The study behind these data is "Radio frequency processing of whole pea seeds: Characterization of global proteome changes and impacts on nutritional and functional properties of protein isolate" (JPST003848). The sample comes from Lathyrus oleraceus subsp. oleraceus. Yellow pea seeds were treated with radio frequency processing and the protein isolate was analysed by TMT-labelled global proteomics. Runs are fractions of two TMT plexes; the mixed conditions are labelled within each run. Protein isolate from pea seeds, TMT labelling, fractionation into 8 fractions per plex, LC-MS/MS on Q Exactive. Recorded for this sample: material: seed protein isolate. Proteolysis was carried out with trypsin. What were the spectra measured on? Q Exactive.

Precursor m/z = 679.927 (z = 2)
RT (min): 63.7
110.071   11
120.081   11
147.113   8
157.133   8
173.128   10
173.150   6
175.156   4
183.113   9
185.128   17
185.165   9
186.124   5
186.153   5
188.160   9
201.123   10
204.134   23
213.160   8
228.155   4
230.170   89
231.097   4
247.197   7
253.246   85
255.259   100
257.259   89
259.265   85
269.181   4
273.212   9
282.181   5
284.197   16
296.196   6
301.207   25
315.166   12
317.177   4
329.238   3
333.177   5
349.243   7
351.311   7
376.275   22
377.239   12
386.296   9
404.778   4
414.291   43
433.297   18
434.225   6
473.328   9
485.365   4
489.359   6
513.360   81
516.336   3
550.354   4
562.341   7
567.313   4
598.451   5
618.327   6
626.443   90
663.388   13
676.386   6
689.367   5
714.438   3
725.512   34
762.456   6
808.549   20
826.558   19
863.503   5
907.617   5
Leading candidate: AIVIVTVTEGK(tmt) 0.90
Molecular formula: C59[13C]4H112N13[15N]O18 | Calculated mass: 1357.8384 Da | Share of listed intensity explained: 17% | Cleavages seen: 8 of 10
Marked peaks:
- 157.133: a_2
- 185.128: b_2
- 230.170: tag ion
- 284.197: b_3
- 376.275: y_1
- 433.297: y_2
- 562.341: y_3
- 663.388: y_4
- 762.456: y_5
- 863.503: y_6